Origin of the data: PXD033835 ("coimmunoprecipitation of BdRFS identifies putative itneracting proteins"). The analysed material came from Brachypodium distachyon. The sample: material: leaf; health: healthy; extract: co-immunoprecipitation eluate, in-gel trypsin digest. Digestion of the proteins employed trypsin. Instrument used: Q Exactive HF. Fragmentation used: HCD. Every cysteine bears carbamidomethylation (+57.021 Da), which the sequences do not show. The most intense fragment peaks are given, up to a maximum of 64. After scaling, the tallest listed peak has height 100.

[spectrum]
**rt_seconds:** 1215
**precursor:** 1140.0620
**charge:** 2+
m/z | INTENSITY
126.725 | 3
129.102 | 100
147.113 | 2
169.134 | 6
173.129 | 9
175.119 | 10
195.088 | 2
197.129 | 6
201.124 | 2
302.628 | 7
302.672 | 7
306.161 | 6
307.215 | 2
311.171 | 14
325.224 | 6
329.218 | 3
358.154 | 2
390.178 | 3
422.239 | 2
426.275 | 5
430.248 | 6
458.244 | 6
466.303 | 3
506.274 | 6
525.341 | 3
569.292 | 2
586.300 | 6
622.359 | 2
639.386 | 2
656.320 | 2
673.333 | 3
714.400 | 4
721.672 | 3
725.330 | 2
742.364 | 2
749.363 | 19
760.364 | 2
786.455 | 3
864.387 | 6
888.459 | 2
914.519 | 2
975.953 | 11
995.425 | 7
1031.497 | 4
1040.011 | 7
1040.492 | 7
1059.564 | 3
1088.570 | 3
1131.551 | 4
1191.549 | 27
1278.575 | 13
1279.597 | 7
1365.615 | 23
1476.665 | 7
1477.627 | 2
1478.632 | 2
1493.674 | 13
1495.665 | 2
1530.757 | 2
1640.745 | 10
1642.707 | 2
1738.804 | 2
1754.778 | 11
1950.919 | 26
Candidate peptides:
1. SIKPVNFQSSPVMDNETVMR [0.99]
PTMs: none
Elemental formula: C97H159N27O32S2
Precursor mass error: +0.4 ppm
Explained intensity: 62%
Cleavages seen: 15 of 19
Species: Brachypodium distachyon
Labelled peaks:
internal PV-CO: 169.134
a2: 173.129
y1: 175.119
internal PV: 197.129
b2: 201.124
y2: 306.161
internal PVN: 311.171
internal KPV: 325.224
b3: 329.218
internal NFQ: 390.178
b4: 426.275
internal PVNF: 458.244
y4: 506.274
b5: 525.341
internal PVNFQ: 586.300
b6-NH3: 622.359
b6: 639.386
internal PVNFQS: 673.333
y6: 749.363
b7: 786.455
y7: 864.387
b8: 914.519
y17++: 975.953
y8: 995.425
y18-NH3++: 1031.497
y18++: 1040.011
b10: 1088.570
parent-NH3++: 1131.551
y10: 1191.549
y11: 1278.575
y12: 1365.615
y13-NH3: 1476.665
y13: 1493.674
b14: 1530.757
y14: 1640.745
y15: 1754.778
y17: 1950.919